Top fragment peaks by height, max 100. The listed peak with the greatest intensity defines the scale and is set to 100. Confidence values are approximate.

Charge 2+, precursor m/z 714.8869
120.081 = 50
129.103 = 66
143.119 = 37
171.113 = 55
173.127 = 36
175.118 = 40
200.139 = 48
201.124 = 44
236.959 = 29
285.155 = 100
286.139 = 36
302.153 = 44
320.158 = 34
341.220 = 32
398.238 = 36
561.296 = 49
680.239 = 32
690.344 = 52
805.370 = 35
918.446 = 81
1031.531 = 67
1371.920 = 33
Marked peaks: [(175.118, "y1"), (561.296, "y5"), (690.344, "y6"), (805.370, "y7"), (918.446, "y8"), (1031.531, "y9"), (171.113, "b2"), (285.155, "b3"), (398.238, "b4"), (143.119, "a2"), (173.127, "int(VT-CO)"), (201.124, "int(VT)")]
Likeliest peptide: VANLLLDEVTGER - 0.99
Modifications: none
Calculated mass: 1427.7620 Da
Error: -1.9 ppm
Cleavages seen: 8 of 12
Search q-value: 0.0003
Observed mass: 1427.759 Da
Termini: one end was not made by the enzyme
Order not shown by the fragments: V1-A2, V9-E12

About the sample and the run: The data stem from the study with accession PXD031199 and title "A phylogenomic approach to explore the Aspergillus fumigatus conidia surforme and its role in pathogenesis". Sample details: material: conidial surface peptides (trypsin shaving); medium: potato dextrose agar. Digestion of the proteins employed trypsin. MS instrument: Q Exactive HF.